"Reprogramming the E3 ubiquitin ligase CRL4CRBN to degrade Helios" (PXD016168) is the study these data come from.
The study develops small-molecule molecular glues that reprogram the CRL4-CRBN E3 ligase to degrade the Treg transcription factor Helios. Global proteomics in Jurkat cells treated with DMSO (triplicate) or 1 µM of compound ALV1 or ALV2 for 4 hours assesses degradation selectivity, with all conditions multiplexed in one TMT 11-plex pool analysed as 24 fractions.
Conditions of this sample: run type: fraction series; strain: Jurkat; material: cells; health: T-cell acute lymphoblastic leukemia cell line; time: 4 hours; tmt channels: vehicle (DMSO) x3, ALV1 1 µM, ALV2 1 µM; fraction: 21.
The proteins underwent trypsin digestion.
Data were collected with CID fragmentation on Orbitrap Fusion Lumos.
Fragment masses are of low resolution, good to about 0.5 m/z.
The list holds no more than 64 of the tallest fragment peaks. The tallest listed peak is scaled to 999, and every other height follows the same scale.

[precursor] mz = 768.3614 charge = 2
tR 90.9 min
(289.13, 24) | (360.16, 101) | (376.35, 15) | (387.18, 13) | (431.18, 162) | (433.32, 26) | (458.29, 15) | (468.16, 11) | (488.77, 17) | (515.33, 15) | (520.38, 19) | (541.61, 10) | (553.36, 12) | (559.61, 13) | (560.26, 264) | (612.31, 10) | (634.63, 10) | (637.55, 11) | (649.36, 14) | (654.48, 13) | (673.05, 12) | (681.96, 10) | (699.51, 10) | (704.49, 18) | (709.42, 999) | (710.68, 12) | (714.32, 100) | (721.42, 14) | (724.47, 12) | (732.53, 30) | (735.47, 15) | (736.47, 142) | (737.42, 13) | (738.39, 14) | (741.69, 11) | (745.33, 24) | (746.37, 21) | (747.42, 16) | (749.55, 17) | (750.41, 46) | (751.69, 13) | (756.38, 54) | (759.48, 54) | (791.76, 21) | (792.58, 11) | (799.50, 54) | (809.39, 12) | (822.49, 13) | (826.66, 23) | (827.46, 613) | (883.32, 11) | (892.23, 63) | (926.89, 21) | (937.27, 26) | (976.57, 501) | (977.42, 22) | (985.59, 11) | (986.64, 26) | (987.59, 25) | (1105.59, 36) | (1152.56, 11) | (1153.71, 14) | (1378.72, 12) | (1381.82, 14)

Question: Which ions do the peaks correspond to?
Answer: 709.42 [y7]; 976.57 [y10 +PGL]; 1105.59 [y11 +E]; 289.13 [b2 +(ac)-MD]; 360.16 [b3 +A]; 431.18 [b4 +A]; 560.26 [b5 +E]; 714.32 [b7 +PG]; 827.46 [b8 +L]; 799.50 [a8]; 759.48 [precursor-H2O++]; 977.42 [y10 iso1]

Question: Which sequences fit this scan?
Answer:
- (ac)-MDAAEPGLPPGPEGR	0.99

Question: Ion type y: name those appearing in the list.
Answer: y7, y10 and y11.

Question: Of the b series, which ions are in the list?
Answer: b2, b3, b4, b5, b7 and b8.